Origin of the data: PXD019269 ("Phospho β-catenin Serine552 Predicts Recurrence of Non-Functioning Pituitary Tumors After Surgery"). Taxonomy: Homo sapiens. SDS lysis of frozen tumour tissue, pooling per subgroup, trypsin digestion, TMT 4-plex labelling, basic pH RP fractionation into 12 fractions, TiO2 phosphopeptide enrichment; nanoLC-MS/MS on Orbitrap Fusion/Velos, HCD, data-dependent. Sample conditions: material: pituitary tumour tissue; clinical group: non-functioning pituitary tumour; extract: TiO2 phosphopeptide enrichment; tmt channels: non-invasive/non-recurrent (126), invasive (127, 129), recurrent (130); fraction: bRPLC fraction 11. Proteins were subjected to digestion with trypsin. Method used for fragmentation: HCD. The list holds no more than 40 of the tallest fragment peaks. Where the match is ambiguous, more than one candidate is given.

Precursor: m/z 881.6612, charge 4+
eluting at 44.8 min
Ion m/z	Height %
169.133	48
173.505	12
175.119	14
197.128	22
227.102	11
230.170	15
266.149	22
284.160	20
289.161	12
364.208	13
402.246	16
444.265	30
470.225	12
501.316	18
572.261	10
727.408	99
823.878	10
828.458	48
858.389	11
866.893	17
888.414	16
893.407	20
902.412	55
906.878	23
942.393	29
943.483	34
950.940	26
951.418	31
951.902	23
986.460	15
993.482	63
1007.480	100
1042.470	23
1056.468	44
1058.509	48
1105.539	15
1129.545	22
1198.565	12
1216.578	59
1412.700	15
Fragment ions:
175.12  y_1
289.16  y_2
402.25  y_3
501.32  y_4
727.41  y_6
364.21  y_6 2+
828.46  y_7
943.48  y_8
1058.51  y_9
1129.55  y_10
1216.58  y_11
1412.70  y_13
444.27  b_2
1056.47  b_18 2+
1198.57  y_11-H2O
986.46  b_8-H3PO4
866.89  b_15-H3PO4 2+
906.88  b_15-H2O 2+
902.41  b_16-H3PO4 2+
942.39  b_16-H2O 2+
950.94  b_17-H3PO4 2+
1007.48  b_18-H3PO4 2+
1105.54  b_20-H3PO4 2+
169.13  internal PV-CO
197.13  internal PV
227.10  internal PE
266.15  internal PVS-H2O
284.16  internal PVS
470.23  internal PVSAD
230.17  whole tag
Peptide call: (tmt)-VDGET(ph)ASDSESRAESAPLPVSADDTPEVLNR
Probability correct: 0.55
Next best: (tmt)-VDGETAS(ph)DSESRAESAPLPVSADDTPEVLNR (0.20); (tmt)-VDGETASDSESRAES(ph)APLPVSADDTPEVLNR (0.10); (tmt)-VDGETASDS(ph)ESRAESAPLPVSADDTPEVLNR (0.05)
Protein: Phosphatidate cytidylyltransferase 2 (CDS2, O95674) | Species: Homo sapiens | Precursor neutral mass: 3522.616 Da